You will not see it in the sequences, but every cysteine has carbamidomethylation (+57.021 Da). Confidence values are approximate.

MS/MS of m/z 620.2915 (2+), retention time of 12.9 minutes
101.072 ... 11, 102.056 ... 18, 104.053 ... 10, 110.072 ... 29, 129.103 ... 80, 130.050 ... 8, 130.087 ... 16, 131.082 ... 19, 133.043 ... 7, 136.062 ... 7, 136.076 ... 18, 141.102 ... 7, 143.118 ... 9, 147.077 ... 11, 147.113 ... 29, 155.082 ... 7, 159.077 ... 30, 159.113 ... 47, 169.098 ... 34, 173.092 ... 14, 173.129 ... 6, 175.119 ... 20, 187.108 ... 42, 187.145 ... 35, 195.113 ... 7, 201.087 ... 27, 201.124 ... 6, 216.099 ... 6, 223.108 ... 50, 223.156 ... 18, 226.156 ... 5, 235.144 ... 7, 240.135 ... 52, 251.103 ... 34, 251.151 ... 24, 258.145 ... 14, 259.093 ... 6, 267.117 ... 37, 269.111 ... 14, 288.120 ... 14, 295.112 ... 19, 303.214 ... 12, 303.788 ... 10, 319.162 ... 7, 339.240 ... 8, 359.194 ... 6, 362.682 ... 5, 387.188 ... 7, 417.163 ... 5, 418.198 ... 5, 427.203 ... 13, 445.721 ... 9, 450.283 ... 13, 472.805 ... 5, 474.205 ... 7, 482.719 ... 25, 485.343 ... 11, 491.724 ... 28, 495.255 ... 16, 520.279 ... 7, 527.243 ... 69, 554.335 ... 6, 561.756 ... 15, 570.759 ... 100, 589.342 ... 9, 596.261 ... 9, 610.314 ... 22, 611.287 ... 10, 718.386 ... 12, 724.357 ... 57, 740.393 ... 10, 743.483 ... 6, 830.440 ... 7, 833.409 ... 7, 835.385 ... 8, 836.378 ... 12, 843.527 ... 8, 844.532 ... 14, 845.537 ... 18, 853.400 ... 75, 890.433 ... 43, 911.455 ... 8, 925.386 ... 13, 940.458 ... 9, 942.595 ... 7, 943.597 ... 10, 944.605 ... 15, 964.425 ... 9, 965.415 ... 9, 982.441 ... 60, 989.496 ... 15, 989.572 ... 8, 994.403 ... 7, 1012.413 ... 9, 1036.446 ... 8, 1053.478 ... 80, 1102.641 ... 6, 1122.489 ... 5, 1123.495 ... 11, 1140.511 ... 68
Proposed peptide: VSAEENCFRK
Assignment confidence: 99%
Modified residues: only the fixed ones
Theoretical neutral mass: 1238.5714 Da
Backbone bonds with an ion: 9 of 9
Source protein: Uncharacterized protein LOC116301762 (LOC116301762, A0A6P8IJX0)
Measured neutral mass: 1238.568 Da
Fragment ions:
- imm(E), 102.056
- y1-H2O, 129.103
- y1-NH3, 130.087
- internal SA-CO, 131.082
- imm(C(cam)), 133.043
- y1, 147.113
- internal SA, 159.077
- a2, 159.113
- b2-H2O, 169.098
- internal AE-CO, 173.092
- b2, 187.108
- internal AE, 201.087
- b3-H2O, 240.135
- b3, 258.145
- internal EE, 259.093
- internal SAE, 288.120
- y2, 303.214
- a4, 359.194
- y5^2, 362.682
- b4, 387.188
- internal SAEE, 417.163
- y6-H2O^2, 418.198
- y6^2, 427.203
- y3, 450.283
- y7-H2O^2, 482.719
- y7^2, 491.724
- y8^2, 527.243
- y9-H2O^2, 561.756
- y9^2, 570.759
- y4, 610.314
- p-H2O^2, 611.287
- y5, 724.357
- y6-H2O, 835.385
- y6-NH3, 836.378
- y6, 853.400
- y7-H2O, 964.425
- y7-NH3, 965.415
- y7, 982.441
- y8-NH3, 1036.446
- y8, 1053.478
- y9-NH3, 1123.495
- y9, 1140.511

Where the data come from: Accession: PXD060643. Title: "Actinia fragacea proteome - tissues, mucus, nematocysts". This one is from Actinia fragacea. Experimental condition: extract: SDT buffer protein extract, trypsin digest. The proteins were cleaved with trypsin. The instrument was Q Exactive HF, and the fragmentation method was HCD.